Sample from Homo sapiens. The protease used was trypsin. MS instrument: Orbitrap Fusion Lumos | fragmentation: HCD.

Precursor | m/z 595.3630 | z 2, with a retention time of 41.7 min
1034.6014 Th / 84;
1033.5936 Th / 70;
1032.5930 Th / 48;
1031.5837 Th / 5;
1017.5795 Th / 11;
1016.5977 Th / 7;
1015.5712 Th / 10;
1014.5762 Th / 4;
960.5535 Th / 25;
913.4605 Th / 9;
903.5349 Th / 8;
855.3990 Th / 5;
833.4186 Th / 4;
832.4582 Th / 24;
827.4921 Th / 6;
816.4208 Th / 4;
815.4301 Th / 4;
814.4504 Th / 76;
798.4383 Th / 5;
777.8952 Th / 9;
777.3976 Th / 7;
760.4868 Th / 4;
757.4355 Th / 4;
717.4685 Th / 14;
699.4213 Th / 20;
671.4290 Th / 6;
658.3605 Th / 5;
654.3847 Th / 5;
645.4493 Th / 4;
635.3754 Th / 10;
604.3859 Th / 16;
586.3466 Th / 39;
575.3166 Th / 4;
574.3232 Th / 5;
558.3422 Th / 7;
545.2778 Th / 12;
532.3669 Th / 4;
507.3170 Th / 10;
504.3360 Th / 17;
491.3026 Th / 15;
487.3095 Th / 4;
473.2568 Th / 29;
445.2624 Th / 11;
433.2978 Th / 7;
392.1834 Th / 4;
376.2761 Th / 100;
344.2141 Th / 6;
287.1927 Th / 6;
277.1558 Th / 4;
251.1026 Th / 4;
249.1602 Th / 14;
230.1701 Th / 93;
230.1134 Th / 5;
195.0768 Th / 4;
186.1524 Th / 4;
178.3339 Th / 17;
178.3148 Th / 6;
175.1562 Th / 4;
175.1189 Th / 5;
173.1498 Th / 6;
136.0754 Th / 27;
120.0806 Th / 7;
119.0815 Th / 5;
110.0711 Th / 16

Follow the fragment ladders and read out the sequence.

For the precursor at m/z 595.3630 in charge state 2+, the neutral mass is 1188.711 Da.

Reading the y ions from the C-terminus, with water plus a proton (19.018) as the start:
y1 376.2761: +357.2583 = K(+229.16)
y2 491.3026: +115.0265 = D
y3 604.3859: +113.0833 = L/I
y4 717.4685: +113.0826 = L/I
y(n) 903.5349: +186.0664 = a mass that would fit W, or A + D, or E + G
Mass difference, last y ion to MH+: 286.18 = G with the terminal +229.16

The b ions, taken from the N-terminus, build up from a proton (1.007):
b1 287.1927: +286.1854 = G with the terminal +229.16
b2 344.2141: +57.0214 = G
b3 473.2568: +129.0427 = E
b4 586.3466: +113.0898 = L/I
b5 699.4213: +113.0747 = L/I
b6 814.4504: +115.0291 = D
Spacing between the final b ion and MH+ minus water: 357.26 = K(+229.16)

We match the spectrum to [+229.1629]-GGELLDK[+229.1629], calculated mass 1188.712 Da. The steps do not tell L from I, so the letters chosen there are not shown by the ladders.

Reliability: almost certain
Peak annotations:
376.28	y(1)
230.17	tag ion
814.45	b(6)
586.35	b(4)
473.26	b(3)
699.42	b(5)
604.39	y(3)
491.30	y(2)
717.47	y(4)
445.26	a(3)
903.53	y(6)
558.34	a(4)
287.19	b(1)
344.21	b(2)
671.43	a(5)